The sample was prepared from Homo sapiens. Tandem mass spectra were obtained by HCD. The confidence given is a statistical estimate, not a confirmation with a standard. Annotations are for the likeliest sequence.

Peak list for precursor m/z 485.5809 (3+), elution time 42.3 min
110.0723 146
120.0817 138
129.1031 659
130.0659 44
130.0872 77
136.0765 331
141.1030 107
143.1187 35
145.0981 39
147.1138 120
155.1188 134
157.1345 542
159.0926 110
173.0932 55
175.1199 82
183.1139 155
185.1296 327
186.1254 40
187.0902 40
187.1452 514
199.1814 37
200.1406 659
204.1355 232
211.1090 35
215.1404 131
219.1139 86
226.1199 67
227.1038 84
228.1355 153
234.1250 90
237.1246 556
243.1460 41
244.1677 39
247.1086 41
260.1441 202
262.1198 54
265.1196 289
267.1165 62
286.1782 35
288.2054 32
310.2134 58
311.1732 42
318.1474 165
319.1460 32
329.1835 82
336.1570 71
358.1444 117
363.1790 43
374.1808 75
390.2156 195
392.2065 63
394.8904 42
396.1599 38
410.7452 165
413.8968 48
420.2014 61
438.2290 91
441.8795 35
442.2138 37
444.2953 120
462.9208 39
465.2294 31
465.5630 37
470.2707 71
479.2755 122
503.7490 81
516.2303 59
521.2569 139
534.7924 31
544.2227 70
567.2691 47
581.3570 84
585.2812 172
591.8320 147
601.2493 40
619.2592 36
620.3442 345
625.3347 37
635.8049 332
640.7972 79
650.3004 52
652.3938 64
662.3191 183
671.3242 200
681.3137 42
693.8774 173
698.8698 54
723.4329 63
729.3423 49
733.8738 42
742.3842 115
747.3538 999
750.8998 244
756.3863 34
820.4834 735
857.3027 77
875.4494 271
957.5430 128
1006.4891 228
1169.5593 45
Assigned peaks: 129.1031 (y1-H2O) | 130.0872 (y1-NH3) | 136.0765 (imm(Y)) | 147.1138 (y1) | 157.1345 (a2) | 159.0926 (imm(W)) | 185.1296 (b2) | 186.1254 (y2-H2O) | 204.1355 (y2) | 286.1782 (b3) | 318.1474 (internal-ATY-H2O) | 336.1570 (internal-ATY) | 358.1444 (internal-PEM) | 374.1808 (y6^2) | 390.2156 (y3) | 396.1599 (internal-TYM) | 438.2290 (y7^2) | 503.7490 (y8^2) | 521.2569 (y4) | 544.2227 (internal-PEMW) | 585.2812 (y9^2) | 601.2493 (internal-PEMWG) | 635.8049 (y10^2) | 650.3004 (y5) | 662.3191 (y11-H2O^2) | 671.3242 (y11^2) | 729.3423 (y6-H2O) | 747.3538 (y6) | 875.4494 (y7) | 1006.4891 (y8) | 1169.5593 (y9)
First choice: LATYMKPEMWGK
Estimated probability: 99%
Modifications: none | Chemical formula: C67H103N15O17S2 | Explained intensity: 43% | Neutral mass: 1453.721 Da | Order not shown by the fragments: none